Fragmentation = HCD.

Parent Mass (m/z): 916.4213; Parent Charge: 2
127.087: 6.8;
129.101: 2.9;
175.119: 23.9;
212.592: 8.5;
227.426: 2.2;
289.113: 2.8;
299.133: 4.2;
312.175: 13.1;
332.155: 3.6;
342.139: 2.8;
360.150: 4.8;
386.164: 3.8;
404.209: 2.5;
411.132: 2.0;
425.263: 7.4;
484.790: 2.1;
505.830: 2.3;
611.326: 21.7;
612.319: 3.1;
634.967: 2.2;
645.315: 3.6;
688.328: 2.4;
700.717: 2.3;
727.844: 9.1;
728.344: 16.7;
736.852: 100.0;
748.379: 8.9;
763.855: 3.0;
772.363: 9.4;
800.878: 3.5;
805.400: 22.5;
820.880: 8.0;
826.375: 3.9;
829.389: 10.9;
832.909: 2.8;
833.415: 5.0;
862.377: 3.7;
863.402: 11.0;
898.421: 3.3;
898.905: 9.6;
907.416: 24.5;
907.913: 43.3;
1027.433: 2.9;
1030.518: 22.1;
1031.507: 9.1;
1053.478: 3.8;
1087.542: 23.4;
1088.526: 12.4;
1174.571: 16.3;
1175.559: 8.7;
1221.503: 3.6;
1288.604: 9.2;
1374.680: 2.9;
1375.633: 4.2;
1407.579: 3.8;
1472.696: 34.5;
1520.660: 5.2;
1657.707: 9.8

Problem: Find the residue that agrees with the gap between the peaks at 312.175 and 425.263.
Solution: The two peaks differ by 113.088; this matches leucine or isoleucine (L/I), residue mass 113.084.

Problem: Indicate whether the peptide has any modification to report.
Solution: None to report.

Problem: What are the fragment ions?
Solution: y1 175.119, b4 289.113, internal-PSN 299.133, y2 312.175, a5 332.155, b5-18 342.139, b5 360.150, internal-PSNS 386.164, y3 425.263, y5 611.326, y13^2+ 688.328, y14-18^2+ 727.844, y14-17^2+ 728.344, y14^2+ 736.852, y6 748.379, y15-17^2+ 763.855, y15^2+ 772.363, y16^2+ 800.878, y7 805.400, y17-17^2+ 820.880, y17^2+ 829.389, parent-18^2+ 907.416, parent-17^2+ 907.913, b12 1027.433, y9 1030.518, y10 1087.542, y11 1174.571, b14 1221.503, y12 1288.604, y13 1375.633, b16 1407.579, y14 1472.696, b17 1520.660, b18 1657.707

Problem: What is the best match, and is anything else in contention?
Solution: SSGGAPSNSGPQGHGEIHR
P(correct): 0.99

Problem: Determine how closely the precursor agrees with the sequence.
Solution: Referenced to the computed m/z of 916.4251, the error is -4.2 ppm.